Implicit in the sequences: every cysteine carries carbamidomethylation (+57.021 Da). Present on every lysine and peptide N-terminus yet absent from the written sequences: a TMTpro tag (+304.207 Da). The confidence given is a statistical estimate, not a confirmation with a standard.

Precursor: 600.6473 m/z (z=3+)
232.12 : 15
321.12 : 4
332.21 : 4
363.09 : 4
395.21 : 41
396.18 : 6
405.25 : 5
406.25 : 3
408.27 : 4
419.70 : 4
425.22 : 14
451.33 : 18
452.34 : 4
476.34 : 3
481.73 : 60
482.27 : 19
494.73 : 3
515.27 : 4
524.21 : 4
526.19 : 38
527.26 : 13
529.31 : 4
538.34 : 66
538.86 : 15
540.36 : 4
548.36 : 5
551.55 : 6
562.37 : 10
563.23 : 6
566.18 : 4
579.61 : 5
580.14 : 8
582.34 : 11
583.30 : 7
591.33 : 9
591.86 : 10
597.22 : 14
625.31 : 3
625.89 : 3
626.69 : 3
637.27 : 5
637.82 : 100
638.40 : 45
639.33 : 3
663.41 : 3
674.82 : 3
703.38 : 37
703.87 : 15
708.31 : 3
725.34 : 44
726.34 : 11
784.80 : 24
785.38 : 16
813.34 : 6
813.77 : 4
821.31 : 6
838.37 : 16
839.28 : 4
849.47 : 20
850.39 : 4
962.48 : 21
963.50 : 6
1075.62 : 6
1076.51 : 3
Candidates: {"TEQADLLQAMYGR": 0.99}
Formula: C71[13C]7H127N19[15N]2O25S | Theoretical neutral mass: 1798.9208 Da | Error: -0.4 ppm | Share of listed intensity explained: 68% | Residues whose order the peaks leave open: T1-Q3, A4-D5
Peak labels:
  232.12 y2
  395.21 y3
  526.19 y4
  597.22 y5
  725.34 y6
  363.09 y6^2+
  838.37 y7
  419.70 y7^2+
  476.34 y8^2+
  663.41 b3
  849.47 b5
  425.22 b5^2+
  962.48 b6
  481.73 b6^2+
  1075.62 b7
  538.34 b7^2+
  637.82 b9^2+
  703.38 b10^2+
  784.80 b11^2+
  813.34 b12^2+
  708.31 y6-NH3
  529.31 b7-H2O^2+
  396.18 y3 M+1
  527.26 y4 M+1
  726.34 y6 M+1
  839.28 y7 M+1
  850.39 b5 M+1
  963.50 b6 M+1
  1076.51 b7 M+1

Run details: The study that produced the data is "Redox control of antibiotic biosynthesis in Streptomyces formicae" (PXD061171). Sample species: Streptomyces formicae. The sample: material: whole-cell biomass; medium: SFM agar; time: 5 days growth. The peptides come from proteins digested with trypsin. Fragmentation: CID; instrument: Orbitrap Eclipse. Expect fragment mass errors of up to 0.5 m/z.